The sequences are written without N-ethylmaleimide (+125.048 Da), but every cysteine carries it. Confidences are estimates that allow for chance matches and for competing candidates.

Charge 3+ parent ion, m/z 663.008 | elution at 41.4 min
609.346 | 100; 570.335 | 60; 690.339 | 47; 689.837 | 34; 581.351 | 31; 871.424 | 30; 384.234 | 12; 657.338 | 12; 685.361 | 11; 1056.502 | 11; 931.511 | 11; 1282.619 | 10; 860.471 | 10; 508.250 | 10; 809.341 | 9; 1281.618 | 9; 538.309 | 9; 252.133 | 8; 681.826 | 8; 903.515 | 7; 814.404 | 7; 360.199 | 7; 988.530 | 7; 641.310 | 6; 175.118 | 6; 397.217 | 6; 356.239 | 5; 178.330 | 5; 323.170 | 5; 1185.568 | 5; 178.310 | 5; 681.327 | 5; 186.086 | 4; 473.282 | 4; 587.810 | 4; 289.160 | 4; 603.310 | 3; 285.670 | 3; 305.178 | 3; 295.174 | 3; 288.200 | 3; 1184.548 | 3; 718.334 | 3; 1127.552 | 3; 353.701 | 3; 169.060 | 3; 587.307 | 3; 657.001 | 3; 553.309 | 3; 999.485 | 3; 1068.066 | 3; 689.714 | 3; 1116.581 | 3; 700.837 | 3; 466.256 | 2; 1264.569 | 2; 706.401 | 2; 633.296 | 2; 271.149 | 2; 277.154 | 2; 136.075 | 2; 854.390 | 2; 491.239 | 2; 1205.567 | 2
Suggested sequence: RNIPGAPPGAGQGEDPLANR (very high)
PTMs: none; Chemical formula: C83H135N29O28; Monoisotopic mass: 1986.0031 Da; Explained intensity: 90%; Backbone bonds with an ion: 17 of 19; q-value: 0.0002; Neutral mass: 1986.002 Da; Order not shown by the fragments: R1-N2, P4-G5
Explained peaks: 609.346 = b6; 570.335 = y5; 690.339 = y14 2+ iso1; 689.837 = y14 2+; 581.351 = a6; 871.424 = y8; 384.234 = b3; 657.338 = precursor-NH3 3+; 685.361 = y6; 1056.502 = y10; 931.511 = b10; 1282.619 = y13 iso1; 860.471 = b9; 508.250 = internal PPGAGQ; 1281.618 = y13; 538.309 = b5; 252.133 = internal PPG; 681.826 = y14-NH3 2+ iso1; 903.515 = a10; 814.404 = y7; 360.199 = y3; 988.530 = b11; 641.310 = y13 2+; 175.118 = y1; 356.239 = a3; 323.170 = internal PGAP; 681.327 = y14-NH3 2+; 186.086 = internal GQ; 473.282 = y4; 587.810 = b13 2+ iso1; 289.160 = y2; 285.670 = y5 2+; 305.178 = b6 2+; 1184.548 = y12; 1127.552 = y11; 353.701 = b7 2+; 587.307 = b13 2+; 657.001 = precursor-H2O 3+; 553.309 = y5-NH3; 999.485 = y9; 1116.581 = b12; 700.837 = b15-NH3 2+; 466.256 = b10 2+; 706.401 = b7; 271.149 = b2; 277.154 = y5-NH3 2+; 854.390 = y8-NH3; 491.239 = y9-H2O 2+

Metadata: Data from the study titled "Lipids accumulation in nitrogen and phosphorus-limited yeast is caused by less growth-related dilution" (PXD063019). The study covers Yarrowia lipolytica and Rhodotorula toruloides. Conditions of this sample: strain: IFO0880; material: cells; method: label-free data-dependent acquisition, Orbitrap Fusion Lumos. Protein cleavage by trypsin. The method of fragmentation was HCD.